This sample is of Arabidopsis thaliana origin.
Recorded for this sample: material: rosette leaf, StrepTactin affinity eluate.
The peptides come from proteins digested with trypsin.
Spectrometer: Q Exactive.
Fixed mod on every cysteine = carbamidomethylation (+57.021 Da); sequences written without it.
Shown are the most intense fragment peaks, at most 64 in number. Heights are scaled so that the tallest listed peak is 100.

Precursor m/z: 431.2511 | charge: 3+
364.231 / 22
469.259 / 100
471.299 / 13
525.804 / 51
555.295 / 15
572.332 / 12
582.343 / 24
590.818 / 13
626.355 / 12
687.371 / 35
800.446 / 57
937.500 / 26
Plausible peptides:
- GAILHIDTGPGLK | confident, 99%
Modifications: none
Theoretical neutral mass: 1290.7296 Da
Error: +1.5 ppm
Bonds covered: 7 of 12
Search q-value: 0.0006
Residues whose order the peaks leave open: G1-A2, G9-K13
Labelled peaks:
y9^2+ 469.259
y5 471.299
y10^2+ 525.804
y6 572.332
y11^2+ 582.343
y7 687.371
y8 800.446
y9 937.500